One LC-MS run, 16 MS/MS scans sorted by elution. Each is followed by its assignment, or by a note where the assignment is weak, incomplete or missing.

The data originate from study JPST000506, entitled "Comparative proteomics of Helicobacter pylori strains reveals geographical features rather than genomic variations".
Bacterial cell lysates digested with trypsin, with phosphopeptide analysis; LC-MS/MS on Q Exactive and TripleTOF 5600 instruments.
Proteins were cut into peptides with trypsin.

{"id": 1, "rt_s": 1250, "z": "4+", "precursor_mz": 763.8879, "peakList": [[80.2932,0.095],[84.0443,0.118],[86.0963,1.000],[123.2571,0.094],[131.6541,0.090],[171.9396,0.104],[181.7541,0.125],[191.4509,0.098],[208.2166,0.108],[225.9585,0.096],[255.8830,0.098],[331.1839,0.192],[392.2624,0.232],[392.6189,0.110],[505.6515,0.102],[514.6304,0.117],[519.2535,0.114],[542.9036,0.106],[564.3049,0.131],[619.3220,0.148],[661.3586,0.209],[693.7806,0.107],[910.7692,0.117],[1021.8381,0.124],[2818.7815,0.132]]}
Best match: [+144.1021]-TELMQASLDQSVTHLM[+15.9949]GLFEPGDTK[+144.1021]
Estimated confidence: 55%
Other possibilities: other - 45%
Annotation: 392.26 y2, 564.30 y4, 661.36 y5, 331.18 y5++, 619.32 b4, 84.04 imm(E-H2O), 86.10 imm(L/I)

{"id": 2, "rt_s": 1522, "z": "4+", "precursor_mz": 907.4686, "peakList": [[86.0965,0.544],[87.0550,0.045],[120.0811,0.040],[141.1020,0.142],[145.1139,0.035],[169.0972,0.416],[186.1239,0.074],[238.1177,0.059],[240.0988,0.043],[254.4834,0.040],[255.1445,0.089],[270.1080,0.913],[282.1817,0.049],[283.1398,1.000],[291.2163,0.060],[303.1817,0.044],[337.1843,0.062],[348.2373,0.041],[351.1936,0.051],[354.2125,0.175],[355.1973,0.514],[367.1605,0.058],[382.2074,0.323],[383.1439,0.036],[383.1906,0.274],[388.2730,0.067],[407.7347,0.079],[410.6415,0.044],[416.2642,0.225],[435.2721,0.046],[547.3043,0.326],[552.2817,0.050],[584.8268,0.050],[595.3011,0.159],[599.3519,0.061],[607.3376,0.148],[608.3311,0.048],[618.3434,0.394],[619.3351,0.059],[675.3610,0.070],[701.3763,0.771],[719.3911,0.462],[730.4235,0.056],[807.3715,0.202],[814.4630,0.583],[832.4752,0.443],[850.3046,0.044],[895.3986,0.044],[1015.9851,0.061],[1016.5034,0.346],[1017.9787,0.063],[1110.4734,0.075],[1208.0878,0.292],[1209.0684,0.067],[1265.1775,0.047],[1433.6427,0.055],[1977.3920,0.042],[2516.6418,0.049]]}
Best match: [+144.1021]-GTLMATLPANVPGDIPAIGFISHVDTSPDC[+57.0215]SGK[+144.1021]
Estimated confidence: 90%
Modifications: an iTRAQ 4-plex tag on the N-terminus, carbamidomethylation on C30 and an iTRAQ 4-plex tag on K33 | Calculated monoisotopic mass: 3625.8364 Da | Error: +2.5 ppm | Share of listed intensity explained: 70%
Annotation: 291.22 y1, 348.24 y2, 435.27 y3, 595.30 y4, 1433.64 y12, 1016.50 y18++, 303.18 b2, 416.26 b3, 547.30 b4, 618.34 b5, 719.39 b6, 832.48 b7, 701.38 b6-H2O, 814.46 b7-H2O, 388.27 a3, 141.10 int. PA-CO, 169.10 int. PA, 270.11 int. PGD, 282.18 int. LPA, 283.14 int. PAN, 382.21 int. PANV, 86.10 imm(L/I), 87.06 imm(N), 120.08 imm(F)

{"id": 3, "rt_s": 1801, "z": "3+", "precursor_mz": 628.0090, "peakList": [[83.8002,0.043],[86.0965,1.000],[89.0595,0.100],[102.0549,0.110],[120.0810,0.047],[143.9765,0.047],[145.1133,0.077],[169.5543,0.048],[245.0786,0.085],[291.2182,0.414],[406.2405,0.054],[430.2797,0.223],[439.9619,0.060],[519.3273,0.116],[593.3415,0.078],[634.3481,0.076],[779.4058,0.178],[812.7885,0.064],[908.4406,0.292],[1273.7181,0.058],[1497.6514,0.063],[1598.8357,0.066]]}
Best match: [+144.1021]-ITAYADELLNDLDK[+144.1021]
Estimated confidence: 99%
Modifications: an iTRAQ 4-plex tag on the N-terminus and an iTRAQ 4-plex tag on K14 | Calculated monoisotopic mass: 1880.9975 Da | Error: +4.1 ppm | Share of listed intensity explained: 80%
Annotation: 291.22 y1, 406.24 y2, 519.33 y3, 634.35 y4, 430.28 b3, 593.34 b4, 779.41 b6, 908.44 b7, 245.08 int. DE, 86.10 imm(L/I), 102.05 imm(E)

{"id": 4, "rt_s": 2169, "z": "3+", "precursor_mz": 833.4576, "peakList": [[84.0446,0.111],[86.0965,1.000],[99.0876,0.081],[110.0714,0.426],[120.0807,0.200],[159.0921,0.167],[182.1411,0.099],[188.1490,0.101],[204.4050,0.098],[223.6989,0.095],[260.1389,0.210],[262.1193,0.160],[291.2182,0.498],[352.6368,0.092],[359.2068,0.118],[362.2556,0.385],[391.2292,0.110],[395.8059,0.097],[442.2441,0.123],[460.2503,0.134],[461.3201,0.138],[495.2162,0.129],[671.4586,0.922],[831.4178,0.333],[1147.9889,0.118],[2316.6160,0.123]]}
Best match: [+144.1021]-DVTIEEFNAVAHELDPIVAK[+144.1021]
Estimated confidence: 90%
Modifications: an iTRAQ 4-plex tag on the N-terminus and an iTRAQ 4-plex tag on K20 | Calculated monoisotopic mass: 2497.3308 Da | Error: +8.1 ppm | Share of listed intensity explained: 78%
Annotation: 291.22 y1, 362.26 y2, 461.32 y3, 671.46 y5, 260.14 b1, 359.21 b2, 460.25 b3, 831.42 b6, 442.24 b3-H2O, 262.12 int. FN, 84.04 imm(E-H2O), 86.10 imm(L/I), 110.07 imm(H), 120.08 imm(F)

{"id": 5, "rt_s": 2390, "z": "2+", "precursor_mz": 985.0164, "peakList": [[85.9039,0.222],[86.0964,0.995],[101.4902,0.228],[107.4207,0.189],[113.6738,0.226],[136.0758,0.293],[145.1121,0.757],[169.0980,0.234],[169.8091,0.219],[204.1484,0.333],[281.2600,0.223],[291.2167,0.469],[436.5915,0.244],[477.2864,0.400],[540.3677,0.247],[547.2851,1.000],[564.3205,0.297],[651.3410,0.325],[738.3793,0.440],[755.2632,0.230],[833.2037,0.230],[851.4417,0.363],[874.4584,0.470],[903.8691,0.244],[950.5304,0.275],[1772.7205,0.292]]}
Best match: [+144.1021]-SLSDTLEEVLSSSGEK[+144.1021]
Estimated confidence: 90%
Modifications: an iTRAQ 4-plex tag on the N-terminus and an iTRAQ 4-plex tag on K16 | Calculated monoisotopic mass: 1968.0143 Da | Error: +2.0 ppm | Share of listed intensity explained: 48%
Annotation: 291.22 y1, 477.29 y3, 564.32 y4, 651.34 y5, 738.38 y6, 950.53 y8, 547.29 b4, 204.15 a1, 86.10 imm(L/I)

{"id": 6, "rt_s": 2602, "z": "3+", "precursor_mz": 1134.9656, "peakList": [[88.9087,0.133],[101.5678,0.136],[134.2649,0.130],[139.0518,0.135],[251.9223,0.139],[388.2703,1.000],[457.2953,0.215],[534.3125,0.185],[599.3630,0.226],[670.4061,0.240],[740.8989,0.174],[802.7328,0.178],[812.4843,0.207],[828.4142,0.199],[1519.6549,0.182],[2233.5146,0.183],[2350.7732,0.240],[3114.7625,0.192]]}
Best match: [+144.1021]-AVAAAAAAAVTPAAIAAATTTLAQEEPVAAPEPK[+144.1021]
Estimated confidence: 60%
Other possibilities: other - 40%
Annotation: 388.27 y2, 457.30 b4, 599.36 b6, 670.41 b7, 812.48 b9

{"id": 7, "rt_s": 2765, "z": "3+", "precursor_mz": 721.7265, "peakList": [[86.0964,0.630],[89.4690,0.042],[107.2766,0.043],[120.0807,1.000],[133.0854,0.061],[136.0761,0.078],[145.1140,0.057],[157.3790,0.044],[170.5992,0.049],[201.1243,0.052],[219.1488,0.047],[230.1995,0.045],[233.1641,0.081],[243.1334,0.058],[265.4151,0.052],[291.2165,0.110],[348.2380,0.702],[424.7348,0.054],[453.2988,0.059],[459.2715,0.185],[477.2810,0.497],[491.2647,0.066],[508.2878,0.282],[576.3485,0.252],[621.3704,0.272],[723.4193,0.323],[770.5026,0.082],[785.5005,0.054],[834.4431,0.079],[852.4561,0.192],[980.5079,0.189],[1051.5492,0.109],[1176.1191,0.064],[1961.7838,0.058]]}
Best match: [+144.1021]-ISYISTGGGAFLEFVEGK[+144.1021]
Estimated confidence: 99%
Modifications: an iTRAQ 4-plex tag on the N-terminus and an iTRAQ 4-plex tag on K18 | Calculated monoisotopic mass: 2162.1503 Da | Error: +3.4 ppm | Share of listed intensity explained: 85%
Annotation: 291.22 y1, 348.24 y2, 477.28 y3, 576.35 y4, 723.42 y5, 852.46 y6, 508.29 b3, 621.37 b4, 980.51 b9, 1051.55 b10, 459.27 y3-H2O, 834.44 y6-H2O, 230.20 a1, 201.12 int. IS, 243.13 int. LE, 86.10 imm(L/I), 120.08 imm(F), 136.08 imm(Y)

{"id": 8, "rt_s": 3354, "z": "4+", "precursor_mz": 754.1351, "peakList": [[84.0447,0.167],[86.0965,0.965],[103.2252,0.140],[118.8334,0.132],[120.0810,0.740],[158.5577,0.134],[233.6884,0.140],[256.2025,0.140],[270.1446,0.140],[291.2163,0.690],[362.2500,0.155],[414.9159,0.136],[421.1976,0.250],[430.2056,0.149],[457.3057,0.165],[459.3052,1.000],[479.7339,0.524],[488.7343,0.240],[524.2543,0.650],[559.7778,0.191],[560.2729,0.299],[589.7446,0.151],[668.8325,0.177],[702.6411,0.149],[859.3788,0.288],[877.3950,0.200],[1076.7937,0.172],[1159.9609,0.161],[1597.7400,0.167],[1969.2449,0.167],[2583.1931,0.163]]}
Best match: [+144.1021]-AEQDSTTVAAFASSLVSGLNSSASEPAK[+144.1021]
Estimated confidence: 60%
Other possibilities: other - 40%
Annotation: 291.22 y1, 362.25 y2, 459.31 y3, 877.40 b7, 859.38 b7-H2O, 84.04 imm(E-H2O), 86.10 imm(L/I), 120.08 imm(F)

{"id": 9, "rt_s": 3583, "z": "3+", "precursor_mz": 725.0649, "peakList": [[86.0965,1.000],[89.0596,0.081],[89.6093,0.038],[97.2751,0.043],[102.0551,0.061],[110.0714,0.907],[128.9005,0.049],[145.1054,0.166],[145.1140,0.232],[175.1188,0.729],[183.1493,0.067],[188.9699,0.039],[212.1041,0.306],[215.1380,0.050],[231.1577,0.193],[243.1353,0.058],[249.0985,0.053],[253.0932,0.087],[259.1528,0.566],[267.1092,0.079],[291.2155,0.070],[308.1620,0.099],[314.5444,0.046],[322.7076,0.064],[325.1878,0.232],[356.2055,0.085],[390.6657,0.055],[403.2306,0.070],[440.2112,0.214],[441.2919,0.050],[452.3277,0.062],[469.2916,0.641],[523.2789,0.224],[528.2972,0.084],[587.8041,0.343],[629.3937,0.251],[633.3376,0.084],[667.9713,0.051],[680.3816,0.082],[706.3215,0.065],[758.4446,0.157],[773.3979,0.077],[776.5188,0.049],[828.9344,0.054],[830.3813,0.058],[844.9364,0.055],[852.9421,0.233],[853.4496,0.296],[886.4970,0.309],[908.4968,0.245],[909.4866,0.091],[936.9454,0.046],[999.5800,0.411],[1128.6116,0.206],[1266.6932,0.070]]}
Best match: [+144.1021]-NPLPNIDHELQELLIDR
Estimated confidence: 99%
Modifications: an iTRAQ 4-plex tag on the N-terminus | Calculated monoisotopic mass: 2172.1661 Da | Error: +3.1 ppm | Share of listed intensity explained: 83%
Annotation: 175.12 y1, 403.23 y3, 629.39 y5, 758.44 y6, 886.50 y7, 999.58 y8, 1128.61 y9, 633.34 y10++, 852.94 y14++, 909.49 y15++, 259.15 b1, 356.21 b2, 469.29 b3, 680.38 b5, 908.50 b7, 523.28 b8++, 587.80 b9++, 231.16 a1, 441.29 a3, 212.10 int. PN, 215.14 int. EL-CO, 243.14 int. EL, 249.10 int. HE-H2O, 253.09 int. DH, 267.11 int. HE, 325.19 int. LPN, 440.21 int. PNID, 86.10 imm(L/I), 102.06 imm(E), 110.07 imm(H), 853.45 y14++ iso1

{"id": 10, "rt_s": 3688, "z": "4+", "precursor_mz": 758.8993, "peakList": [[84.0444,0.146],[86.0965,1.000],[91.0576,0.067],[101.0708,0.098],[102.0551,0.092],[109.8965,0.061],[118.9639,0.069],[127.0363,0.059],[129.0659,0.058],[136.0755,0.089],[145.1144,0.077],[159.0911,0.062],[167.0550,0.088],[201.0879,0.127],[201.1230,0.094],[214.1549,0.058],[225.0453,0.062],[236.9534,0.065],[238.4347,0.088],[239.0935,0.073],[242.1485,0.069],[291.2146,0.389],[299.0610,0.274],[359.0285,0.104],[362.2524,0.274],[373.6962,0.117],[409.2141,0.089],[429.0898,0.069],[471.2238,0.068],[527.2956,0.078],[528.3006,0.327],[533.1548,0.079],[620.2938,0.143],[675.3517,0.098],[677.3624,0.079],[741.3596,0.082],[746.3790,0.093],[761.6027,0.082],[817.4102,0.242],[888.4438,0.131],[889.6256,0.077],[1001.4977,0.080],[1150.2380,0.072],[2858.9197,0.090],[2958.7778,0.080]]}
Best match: [+144.1021]-VSTDQAAAEQLSLVQAELQTQWEAK[+144.1021]
Estimated confidence: 90%
Modifications: an iTRAQ 4-plex tag on the N-terminus and an iTRAQ 4-plex tag on K25 | Calculated monoisotopic mass: 3031.5706 Da | Error: -0.8 ppm | Share of listed intensity explained: 52%
Annotation: 291.21 y1, 362.25 y2, 677.36 y4, 675.35 b5, 746.38 b6, 817.41 b7, 888.44 b8, 201.09 int. AE, 201.12 int. LS, 214.15 int. QL-CO, 242.15 int. QL, 84.04 imm(E-H2O), 86.10 imm(L/I), 101.07 imm(Q), 102.06 imm(E), 159.09 imm(W)

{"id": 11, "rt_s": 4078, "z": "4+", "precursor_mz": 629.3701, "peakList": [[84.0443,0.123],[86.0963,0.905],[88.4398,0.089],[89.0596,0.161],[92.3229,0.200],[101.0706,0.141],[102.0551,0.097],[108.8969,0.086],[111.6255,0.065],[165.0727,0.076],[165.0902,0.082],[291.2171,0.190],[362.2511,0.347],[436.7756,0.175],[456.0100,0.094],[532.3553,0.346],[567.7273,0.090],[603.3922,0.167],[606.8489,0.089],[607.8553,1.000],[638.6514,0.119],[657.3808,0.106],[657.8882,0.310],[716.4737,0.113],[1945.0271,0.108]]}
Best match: [+144.1021]-K[+144.1021]LINDVQDVLDEQLAGLAK[+144.1021]
Estimated confidence: 90%
Modifications: an iTRAQ 4-plex tag on the N-terminus, an iTRAQ 4-plex tag on K1 and an iTRAQ 4-plex tag on K19 | Calculated monoisotopic mass: 2513.4430 Da | Error: +3.3 ppm | Share of listed intensity explained: 70%
Annotation: 291.22 y1, 362.25 y2, 532.36 y4, 603.39 y5, 716.47 y6, 436.78 b5++, 607.86 b8++, 657.38 b9++, 84.04 imm(E-H2O), 86.10 imm(L/I), 101.07 imm(Q), 102.06 imm(E)

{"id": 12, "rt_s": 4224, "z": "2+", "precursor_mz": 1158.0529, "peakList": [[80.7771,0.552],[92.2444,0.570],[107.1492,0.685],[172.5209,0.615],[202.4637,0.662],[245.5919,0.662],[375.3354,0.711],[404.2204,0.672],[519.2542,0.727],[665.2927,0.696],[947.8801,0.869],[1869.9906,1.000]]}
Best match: [+144.1021]-EFEDAFPADFIAEGIDQTR
Estimated confidence: 60%
Other possibilities: other - 40%
Annotation: 404.22 y3, 519.25 y4, 665.29 b4

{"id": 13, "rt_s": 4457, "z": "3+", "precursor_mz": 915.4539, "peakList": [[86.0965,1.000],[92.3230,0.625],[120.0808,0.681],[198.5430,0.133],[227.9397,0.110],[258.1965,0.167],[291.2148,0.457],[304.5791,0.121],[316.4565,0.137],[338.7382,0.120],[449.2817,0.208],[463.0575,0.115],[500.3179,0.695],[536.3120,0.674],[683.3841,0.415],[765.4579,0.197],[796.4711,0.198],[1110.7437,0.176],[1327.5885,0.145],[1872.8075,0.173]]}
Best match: [+144.1021]-LLEPSVGSLFGDDEDDDLFSSAK[+144.1021]
Estimated confidence: 90%
Modifications: an iTRAQ 4-plex tag on the N-terminus and an iTRAQ 4-plex tag on K23 | Calculated monoisotopic mass: 2743.3320 Da | Error: +2.9 ppm | Share of listed intensity explained: 72%
Annotation: 291.21 y1, 449.28 y3, 536.31 y4, 683.38 y5, 796.47 y6, 258.20 b1, 500.32 b3, 765.46 b6-H2O, 86.10 imm(L/I), 120.08 imm(F)

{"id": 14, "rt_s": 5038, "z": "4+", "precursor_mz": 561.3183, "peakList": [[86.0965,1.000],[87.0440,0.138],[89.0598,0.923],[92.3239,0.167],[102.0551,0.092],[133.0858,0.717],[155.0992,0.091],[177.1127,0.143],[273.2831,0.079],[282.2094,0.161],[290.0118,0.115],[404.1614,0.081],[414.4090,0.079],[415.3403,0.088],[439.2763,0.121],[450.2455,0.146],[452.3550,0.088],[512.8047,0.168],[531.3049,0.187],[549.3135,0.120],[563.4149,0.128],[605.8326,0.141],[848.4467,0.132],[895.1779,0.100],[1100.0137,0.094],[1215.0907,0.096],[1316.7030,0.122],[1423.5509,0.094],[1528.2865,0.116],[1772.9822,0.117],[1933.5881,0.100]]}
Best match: [+144.1021]-FASVLGEIAADFAQDK[+144.1021]K[+144.1021]
Estimated confidence: 90%
Modifications: an iTRAQ 4-plex tag on the N-terminus, an iTRAQ 4-plex tag on K16 and an iTRAQ 4-plex tag on K17 | Calculated monoisotopic mass: 2241.2371 Da | Error: +3.1 ppm | Share of listed intensity explained: 40%
Annotation: 563.41 y2, 282.21 y2++, 439.28 y5++, 512.80 y6++, 605.83 y8++, 450.25 b3, 549.31 b4, 848.45 b7, 531.30 b4-H2O, 86.10 imm(L/I), 102.06 imm(E)

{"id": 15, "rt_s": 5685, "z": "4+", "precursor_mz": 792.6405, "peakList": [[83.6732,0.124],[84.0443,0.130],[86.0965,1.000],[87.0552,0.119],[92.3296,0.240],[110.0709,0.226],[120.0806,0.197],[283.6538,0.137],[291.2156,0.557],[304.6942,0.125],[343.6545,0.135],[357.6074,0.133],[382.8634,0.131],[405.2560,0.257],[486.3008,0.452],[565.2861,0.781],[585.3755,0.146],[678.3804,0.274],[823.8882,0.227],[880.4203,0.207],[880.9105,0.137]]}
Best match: [+144.1021]-ELVVNC[+57.0215]C[+57.0215]TEFIHLISSEANEIC[+57.0215]NK[+144.1021]
Estimated confidence: 90%
Modifications: an iTRAQ 4-plex tag on the N-terminus, carbamidomethylation on C6, carbamidomethylation on C7, carbamidomethylation on C22 and an iTRAQ 4-plex tag on K24 | Calculated monoisotopic mass: 3166.5341 Da | Error: -0.4 ppm | Share of listed intensity explained: 80%
Annotation: 291.22 y1, 405.26 y2, 565.29 y3, 678.38 y4, 486.30 b3, 585.38 b4, 823.89 b12++, 880.42 b13++, 84.04 imm(E-H2O), 86.10 imm(L/I), 87.06 imm(N), 110.07 imm(H), 120.08 imm(F)

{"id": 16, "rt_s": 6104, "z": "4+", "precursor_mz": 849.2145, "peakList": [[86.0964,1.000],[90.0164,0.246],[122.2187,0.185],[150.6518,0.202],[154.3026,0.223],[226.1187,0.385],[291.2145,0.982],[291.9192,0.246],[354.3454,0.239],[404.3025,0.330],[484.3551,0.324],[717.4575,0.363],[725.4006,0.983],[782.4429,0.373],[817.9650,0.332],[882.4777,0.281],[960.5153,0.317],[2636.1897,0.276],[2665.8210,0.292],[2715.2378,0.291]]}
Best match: [+144.1021]-LLIPERDPLEEIAESSPQTAANSAAELLK[+144.1021]
Estimated confidence: 60%
Other possibilities: other - 40%
Annotation: 291.21 y1, 404.30 y2, 717.46 y5, 484.36 b3, 725.40 b11++, 960.52 b16-NH3++, 226.12 int. PQ, 86.10 imm(L/I)